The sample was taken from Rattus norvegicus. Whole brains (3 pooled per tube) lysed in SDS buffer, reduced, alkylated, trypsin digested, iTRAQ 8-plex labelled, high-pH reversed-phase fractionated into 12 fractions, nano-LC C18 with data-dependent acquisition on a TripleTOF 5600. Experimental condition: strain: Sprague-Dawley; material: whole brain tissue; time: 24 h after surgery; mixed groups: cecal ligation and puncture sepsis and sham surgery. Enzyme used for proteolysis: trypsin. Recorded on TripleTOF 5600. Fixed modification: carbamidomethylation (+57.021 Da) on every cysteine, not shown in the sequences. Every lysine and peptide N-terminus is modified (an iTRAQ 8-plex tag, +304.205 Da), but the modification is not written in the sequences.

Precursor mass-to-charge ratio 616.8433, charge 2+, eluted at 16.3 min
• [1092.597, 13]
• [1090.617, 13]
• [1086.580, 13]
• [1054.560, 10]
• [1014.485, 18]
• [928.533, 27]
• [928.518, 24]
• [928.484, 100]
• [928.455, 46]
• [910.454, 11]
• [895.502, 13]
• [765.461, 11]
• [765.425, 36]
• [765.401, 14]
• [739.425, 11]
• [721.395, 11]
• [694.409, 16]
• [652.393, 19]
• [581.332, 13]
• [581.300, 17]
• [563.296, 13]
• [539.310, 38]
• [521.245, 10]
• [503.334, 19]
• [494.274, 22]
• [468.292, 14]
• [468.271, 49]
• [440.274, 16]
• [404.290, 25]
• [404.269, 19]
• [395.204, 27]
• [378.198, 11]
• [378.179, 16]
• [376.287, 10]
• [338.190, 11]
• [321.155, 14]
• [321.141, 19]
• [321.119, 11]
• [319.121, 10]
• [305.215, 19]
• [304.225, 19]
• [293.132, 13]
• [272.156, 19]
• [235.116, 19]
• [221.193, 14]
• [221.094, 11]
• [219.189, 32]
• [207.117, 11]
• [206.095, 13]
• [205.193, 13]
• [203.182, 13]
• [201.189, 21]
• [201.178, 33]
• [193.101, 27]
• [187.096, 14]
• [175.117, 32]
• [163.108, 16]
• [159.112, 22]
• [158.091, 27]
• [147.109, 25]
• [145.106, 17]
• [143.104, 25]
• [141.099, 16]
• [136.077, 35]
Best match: YALSVGYR, 0.99
Formula: C50[13C]7H89N14[15N]O15
Precursor mass error: -11.9 ppm
Explained intensity: 31%
Species: Rattus norvegicus
Labelled peaks: imm. Y 136.077; y(1)-NH3 158.091; y(1) 175.117; internal ALS 272.156; y(2)-NH3 321.155; y(3)-NH3 378.179; y(3) 395.204; a(1) 440.274; b(1) 468.271; y(4) 494.274; b(2) 539.310; y(5)-H2O 563.296; y(5) 581.300; b(3) 652.393; b(4) 739.425; y(7) 765.425; b(6) 895.502